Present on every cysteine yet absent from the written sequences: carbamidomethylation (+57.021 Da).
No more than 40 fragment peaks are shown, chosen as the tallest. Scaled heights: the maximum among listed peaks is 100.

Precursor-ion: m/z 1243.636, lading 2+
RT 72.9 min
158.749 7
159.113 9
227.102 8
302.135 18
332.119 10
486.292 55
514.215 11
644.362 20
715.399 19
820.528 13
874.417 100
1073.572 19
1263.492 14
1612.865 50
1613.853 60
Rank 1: SVDVTEKDPVTLECVVAGTPELK - 90%
Modified residues: only the fixed ones | Monoisotopic mass: 2485.2622 Da | Backbone bonds with an ion: 6 of 22 | From protein: Titin (Ttn, A2ASS6) | Position in protein: 6037-6059 | Neutral mass: 2485.257 Da | Order not shown by the fragments: S1-D3, V4-D8, P9-E13, C14-V16, G18-T19, P20-K23
Assigned peaks:
874.417: b8
486.292: y4
1612.865: y15
644.362: y6
715.399: y7
1073.572: y10
302.135: b3
159.113: a2
227.102: int. PE

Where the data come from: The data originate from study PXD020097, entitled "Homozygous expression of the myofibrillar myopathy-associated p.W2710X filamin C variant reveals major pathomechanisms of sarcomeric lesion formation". The sample is from Mus musculus. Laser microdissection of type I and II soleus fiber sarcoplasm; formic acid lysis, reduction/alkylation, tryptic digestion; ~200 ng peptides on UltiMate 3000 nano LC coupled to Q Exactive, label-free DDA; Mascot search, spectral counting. Recorded for this sample: material: soleus muscle fiber sarcoplasm, laser-microdissected; extract: tryptic digest. Proteolysis: trypsin. Measured on Q Exactive.